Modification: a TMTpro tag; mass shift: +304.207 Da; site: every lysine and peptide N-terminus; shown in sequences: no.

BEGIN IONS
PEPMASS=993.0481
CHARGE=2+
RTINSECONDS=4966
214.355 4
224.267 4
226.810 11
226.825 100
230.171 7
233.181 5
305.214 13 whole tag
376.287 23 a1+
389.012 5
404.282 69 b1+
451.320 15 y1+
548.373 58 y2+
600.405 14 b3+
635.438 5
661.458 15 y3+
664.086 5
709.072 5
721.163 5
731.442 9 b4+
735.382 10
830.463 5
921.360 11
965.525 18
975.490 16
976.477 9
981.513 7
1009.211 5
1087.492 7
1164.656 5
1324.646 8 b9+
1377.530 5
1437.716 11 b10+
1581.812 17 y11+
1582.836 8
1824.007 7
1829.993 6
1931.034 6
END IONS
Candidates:
  VPVMFDSEDLPK (very high)
Modified residues: only the fixed ones
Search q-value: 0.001
Taxon: Bdellovibrio bacteriovorus
Precursor neutral mass: 1984.082 Da
Residues whose order the peaks leave open: P2-V3, F5-D9

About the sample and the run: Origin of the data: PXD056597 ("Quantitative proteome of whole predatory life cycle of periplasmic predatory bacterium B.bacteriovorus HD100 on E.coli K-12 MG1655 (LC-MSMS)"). Derived from Bdellovibrio bacteriovorus HD100. The sample: strain: HD100 and K-12 MG1655; material: cell pellet; genotype: wild type; medium: Ca/HEPES buffer. Proteins were subjected to digestion with trypsin. Run on Orbitrap Fusion Lumos.